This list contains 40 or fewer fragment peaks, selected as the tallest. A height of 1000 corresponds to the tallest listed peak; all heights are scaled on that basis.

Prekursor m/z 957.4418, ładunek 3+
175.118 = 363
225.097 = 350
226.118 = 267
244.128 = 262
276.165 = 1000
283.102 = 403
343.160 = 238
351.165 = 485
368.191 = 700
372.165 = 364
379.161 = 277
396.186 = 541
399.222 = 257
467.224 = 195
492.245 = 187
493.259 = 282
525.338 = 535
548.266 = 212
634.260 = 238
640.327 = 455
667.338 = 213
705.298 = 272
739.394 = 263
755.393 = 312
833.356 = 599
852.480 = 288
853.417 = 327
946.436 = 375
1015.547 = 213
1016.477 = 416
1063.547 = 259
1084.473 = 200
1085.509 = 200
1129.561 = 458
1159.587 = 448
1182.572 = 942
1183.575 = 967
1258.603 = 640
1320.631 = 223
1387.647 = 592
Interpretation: SHFFDAQISSYANSGNEYLVFSSATK
Assignment confidence: probable, 90%
Close rivals: n/a
Mods: none | Calculated monoisotopic mass: 2869.3195 Da | Error: -5.5 ppm | Intensity explained: 23% | Backbone bonds with an ion: 11 of 25 | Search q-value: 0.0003 | Source protein: Helix-turn-helix domain protein (Fjoh_1737, A5FJ44) | Protein's organism: Flavobacterium johnsoniae | Measured neutral mass: 2869.304 Da | Order taken from the database: S1-H2, F4-D5, S9-E17, S22-K26
Peak annotations:
493.26: y5
640.33: y6
739.39: y7
852.48: y8
1015.55: y9
225.10: b2
372.17: b3
634.26: b5
705.30: b6
833.36: b7
946.44: b8

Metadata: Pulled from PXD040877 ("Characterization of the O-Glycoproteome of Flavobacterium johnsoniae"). Biological source: Flavobacterium johnsoniae UW101. The sample: strain: UW101; material: soluble fraction; extract: SDS-PAGE gel bands, trypsin digest. The digest was prepared with trypsin. Data acquired on Orbitrap Fusion Lumos.